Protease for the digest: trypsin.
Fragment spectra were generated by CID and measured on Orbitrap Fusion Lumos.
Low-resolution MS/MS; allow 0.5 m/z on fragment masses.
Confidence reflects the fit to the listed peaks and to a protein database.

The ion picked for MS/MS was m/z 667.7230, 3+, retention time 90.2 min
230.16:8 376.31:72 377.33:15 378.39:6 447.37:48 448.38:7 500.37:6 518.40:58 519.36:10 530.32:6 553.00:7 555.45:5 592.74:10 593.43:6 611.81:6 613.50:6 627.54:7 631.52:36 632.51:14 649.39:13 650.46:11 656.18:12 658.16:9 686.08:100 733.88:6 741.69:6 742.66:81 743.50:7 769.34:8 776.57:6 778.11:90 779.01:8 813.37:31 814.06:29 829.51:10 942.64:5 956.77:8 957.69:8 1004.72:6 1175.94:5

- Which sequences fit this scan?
  [TMT6plex]-AQAETVLQNWLAAK[TMT6plex] 99%

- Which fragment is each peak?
  - 376.31: y1
- 377.33: y1 iso1
- 447.37: y2
- 448.38: y2 iso1
- 518.40: y3
- 519.36: y3 iso1
- 530.32: y7²⁺
- 592.74: b9²⁺
- 613.50: y4-H2O
- 627.54: y9-H2O²⁺
- 631.52: y4
- 632.51: y4 iso1
- 686.08: b10²⁺
- 742.66: b11²⁺
- 778.11: b12²⁺
- 813.37: b13²⁺
- 829.51: b6
- 942.64: b7